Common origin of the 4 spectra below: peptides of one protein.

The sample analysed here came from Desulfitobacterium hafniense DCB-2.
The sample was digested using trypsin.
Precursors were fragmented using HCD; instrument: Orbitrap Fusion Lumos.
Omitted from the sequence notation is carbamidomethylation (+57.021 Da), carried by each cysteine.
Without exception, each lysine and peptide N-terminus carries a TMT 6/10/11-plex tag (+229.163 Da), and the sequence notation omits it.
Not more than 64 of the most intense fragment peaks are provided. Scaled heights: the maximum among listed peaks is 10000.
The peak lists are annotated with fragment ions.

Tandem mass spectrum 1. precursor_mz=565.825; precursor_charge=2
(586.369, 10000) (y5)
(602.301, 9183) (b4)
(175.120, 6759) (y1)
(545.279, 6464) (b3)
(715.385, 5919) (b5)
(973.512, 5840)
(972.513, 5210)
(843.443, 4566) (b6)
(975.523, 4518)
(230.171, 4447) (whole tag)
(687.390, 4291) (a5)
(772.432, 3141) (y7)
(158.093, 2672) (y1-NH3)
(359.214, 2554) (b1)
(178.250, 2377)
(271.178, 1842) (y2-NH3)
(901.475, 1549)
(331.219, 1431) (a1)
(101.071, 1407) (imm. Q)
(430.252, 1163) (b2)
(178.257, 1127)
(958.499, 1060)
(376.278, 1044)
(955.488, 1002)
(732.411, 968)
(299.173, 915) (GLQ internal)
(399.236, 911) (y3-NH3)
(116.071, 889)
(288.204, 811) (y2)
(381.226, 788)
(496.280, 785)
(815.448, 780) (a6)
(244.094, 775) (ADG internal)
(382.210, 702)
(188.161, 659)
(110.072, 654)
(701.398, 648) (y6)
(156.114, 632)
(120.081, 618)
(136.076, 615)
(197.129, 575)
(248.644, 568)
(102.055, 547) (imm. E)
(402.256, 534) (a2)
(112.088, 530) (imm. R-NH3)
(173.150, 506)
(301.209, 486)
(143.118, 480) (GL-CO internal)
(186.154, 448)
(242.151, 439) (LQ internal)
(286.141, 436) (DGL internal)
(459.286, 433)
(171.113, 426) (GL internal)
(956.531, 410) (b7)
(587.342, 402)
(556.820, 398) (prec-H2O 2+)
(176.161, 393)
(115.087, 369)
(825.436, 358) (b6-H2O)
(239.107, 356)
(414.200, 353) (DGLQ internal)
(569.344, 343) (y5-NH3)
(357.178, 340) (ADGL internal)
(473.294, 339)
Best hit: EADGLQLR
Confidence in the match: firm

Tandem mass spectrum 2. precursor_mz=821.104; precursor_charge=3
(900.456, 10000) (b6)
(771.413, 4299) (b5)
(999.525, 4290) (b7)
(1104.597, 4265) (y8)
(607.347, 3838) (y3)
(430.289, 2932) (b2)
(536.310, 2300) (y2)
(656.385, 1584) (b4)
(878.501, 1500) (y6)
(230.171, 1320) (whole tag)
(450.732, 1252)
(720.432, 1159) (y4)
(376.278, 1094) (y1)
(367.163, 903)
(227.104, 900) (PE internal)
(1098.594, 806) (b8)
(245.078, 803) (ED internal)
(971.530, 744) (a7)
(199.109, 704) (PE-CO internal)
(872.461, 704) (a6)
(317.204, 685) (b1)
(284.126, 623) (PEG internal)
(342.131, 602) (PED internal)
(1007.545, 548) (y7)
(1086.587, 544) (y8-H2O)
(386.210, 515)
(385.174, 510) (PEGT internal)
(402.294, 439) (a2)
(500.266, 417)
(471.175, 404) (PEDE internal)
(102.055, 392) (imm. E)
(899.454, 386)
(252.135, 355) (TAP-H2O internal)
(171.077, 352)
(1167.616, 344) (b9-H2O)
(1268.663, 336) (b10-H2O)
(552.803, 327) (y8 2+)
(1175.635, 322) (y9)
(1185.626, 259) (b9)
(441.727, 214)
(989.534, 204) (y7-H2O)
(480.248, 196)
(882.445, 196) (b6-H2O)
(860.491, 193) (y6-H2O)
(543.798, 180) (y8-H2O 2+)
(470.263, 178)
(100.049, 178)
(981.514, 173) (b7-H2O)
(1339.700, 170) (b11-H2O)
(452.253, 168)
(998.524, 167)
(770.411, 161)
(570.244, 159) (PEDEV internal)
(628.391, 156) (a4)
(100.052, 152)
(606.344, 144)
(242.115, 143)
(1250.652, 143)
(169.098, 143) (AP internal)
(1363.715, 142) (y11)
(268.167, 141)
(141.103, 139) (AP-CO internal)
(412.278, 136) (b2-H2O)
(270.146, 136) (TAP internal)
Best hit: SLPEDEVVSTAPEGTIACK
Confidence in the match: firm

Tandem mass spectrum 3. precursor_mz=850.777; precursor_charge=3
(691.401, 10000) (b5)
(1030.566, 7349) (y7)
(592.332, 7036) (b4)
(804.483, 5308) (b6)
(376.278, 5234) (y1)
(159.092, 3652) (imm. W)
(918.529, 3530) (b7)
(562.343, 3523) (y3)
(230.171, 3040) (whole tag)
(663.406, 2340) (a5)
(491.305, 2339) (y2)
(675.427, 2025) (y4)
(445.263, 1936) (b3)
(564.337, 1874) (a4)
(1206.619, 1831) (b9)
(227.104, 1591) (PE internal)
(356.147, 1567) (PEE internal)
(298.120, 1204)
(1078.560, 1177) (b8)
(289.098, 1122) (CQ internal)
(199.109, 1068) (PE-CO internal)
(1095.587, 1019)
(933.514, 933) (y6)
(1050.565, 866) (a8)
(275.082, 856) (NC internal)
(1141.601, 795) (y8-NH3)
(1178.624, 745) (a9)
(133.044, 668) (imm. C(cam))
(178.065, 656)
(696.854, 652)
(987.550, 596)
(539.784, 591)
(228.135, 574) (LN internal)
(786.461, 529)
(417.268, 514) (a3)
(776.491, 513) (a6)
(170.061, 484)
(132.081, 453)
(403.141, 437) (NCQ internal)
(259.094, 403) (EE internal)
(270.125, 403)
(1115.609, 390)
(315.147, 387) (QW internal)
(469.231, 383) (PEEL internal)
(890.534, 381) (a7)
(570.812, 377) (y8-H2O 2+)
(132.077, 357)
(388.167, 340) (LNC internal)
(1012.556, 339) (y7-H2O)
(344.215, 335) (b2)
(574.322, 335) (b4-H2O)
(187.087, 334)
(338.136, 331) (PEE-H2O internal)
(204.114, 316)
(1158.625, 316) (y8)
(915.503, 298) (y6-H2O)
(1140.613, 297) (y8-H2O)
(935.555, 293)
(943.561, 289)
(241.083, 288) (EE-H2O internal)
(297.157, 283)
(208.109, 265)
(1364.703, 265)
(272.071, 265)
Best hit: GGTFVLNCQWQPEELADK
Confidence in the match: firm

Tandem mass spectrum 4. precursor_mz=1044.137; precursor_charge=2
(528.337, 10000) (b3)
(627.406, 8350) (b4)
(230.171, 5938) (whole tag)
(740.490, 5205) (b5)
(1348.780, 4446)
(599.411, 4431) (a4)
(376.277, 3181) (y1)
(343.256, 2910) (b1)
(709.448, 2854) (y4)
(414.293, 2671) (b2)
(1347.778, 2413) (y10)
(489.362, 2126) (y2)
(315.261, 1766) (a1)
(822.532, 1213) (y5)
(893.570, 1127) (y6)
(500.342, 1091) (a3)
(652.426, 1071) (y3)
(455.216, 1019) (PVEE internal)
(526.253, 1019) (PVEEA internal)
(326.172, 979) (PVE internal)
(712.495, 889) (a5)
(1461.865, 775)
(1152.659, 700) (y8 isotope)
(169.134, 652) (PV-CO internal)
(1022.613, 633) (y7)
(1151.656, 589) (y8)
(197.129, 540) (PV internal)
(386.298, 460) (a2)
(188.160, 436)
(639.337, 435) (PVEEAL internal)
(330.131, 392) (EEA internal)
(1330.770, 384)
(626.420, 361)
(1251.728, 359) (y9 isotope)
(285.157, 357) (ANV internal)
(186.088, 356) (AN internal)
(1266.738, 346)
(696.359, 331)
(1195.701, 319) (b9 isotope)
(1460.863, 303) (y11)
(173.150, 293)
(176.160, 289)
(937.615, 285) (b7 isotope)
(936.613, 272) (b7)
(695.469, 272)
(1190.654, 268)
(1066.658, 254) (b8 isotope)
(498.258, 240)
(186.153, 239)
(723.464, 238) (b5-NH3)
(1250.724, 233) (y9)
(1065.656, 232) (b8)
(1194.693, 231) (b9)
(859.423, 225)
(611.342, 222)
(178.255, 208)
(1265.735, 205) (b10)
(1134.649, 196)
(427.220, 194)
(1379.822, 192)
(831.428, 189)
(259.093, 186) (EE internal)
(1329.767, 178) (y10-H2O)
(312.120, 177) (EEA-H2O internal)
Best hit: LANVIPVEEALGYLK
Confidence in the match: firm

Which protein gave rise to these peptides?
Pyruvate:ferredoxin oxidoreductase (Dhaf_0054, B8FY18).

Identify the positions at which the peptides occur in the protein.
SLPEDEVVSTAPEGTIACK (401-419), GGTFVLNCQWQPEELADK (505-522), LANVIPVEEALGYLK (567-581), EADGLQLR (732-739).

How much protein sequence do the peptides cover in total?
5% coverage, from 60 of 1176 residues.